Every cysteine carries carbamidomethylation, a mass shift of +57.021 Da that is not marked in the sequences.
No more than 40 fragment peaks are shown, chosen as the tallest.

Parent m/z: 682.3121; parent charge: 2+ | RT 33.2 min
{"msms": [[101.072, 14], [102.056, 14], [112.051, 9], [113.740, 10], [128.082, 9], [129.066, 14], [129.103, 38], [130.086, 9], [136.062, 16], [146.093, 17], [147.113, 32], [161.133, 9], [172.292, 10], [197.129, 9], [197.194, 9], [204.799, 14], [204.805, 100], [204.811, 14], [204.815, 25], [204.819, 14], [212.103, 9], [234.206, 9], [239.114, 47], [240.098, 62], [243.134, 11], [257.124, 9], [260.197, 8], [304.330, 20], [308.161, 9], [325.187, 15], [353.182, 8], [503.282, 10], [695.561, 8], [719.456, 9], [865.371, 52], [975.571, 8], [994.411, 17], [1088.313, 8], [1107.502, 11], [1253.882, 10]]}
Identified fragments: 240.098 -> b2-NH3, 865.371 -> y7, 239.114 -> b2-H2O, 129.103 -> y1-H2O, 147.113 -> y1, 994.411 -> y8, 102.056 -> immonium E, 101.072 -> a1, 1107.502 -> y9, 503.282 -> y4, 257.124 -> b2, 130.086 -> y1-NH3, 353.182 -> b3-NH3, 260.197 -> y2
Shortlist:
* QQIESCDENIK 99%
Chemical formula: C54H90N16O23S
Precursor error: +0.8 ppm
Share of listed intensity explained: 46%

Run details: Proteins were digested with trypsin. Analysis was carried out on Q Exactive.